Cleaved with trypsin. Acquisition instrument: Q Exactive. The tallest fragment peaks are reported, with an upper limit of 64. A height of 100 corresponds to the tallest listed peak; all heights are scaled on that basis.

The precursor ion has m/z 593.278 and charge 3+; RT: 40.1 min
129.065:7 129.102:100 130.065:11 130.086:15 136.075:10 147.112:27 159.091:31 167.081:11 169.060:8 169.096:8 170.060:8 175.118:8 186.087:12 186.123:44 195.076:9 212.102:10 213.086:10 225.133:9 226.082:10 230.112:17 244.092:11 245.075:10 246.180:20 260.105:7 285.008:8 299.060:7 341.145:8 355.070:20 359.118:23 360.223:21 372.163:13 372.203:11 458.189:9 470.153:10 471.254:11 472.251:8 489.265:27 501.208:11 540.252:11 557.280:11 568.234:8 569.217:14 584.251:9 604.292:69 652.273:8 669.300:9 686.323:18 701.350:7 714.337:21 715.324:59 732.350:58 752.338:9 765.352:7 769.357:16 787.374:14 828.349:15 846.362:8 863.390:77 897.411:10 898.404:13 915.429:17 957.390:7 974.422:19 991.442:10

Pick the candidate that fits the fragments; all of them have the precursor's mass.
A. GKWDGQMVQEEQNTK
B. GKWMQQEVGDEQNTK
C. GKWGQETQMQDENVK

Choice C, GKWGQETQMQDENVK. Matching the b and y ions to the spectrum gives 3 for A, 3 for B and 14 for C.

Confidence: 99%
Fragment assignments:
147.11: y(1)
246.18: y(2)
360.22: y(3)
489.27: y(4)
604.29: y(5)
732.35: y(6)
863.39: y(7)
991.44: y(8)
186.12: b(2)
372.20: b(3)
557.28: b(5)
686.32: b(6)
787.37: b(7)
915.43: b(8)
129.10: y(1)-H2O
130.09: y(1)-NH3
471.25: y(4)-H2O
714.34: y(6)-H2O
715.32: y(6)-NH3
846.36: y(7)-NH3
974.42: y(8)-NH3
169.10: b(2)-NH3
540.25: b(5)-NH3
669.30: b(6)-NH3
769.36: b(7)-H2O
897.41: b(8)-H2O
898.40: b(8)-NH3
186.09: internal GQ
212.10: internal TQ-H2O
230.11: internal TQ
244.09: internal QD
245.08: internal DE
260.11: internal QM
359.12: internal DEN
372.16: internal WGQ
458.19: internal DENV
501.21: internal WGQE
159.09: W immonium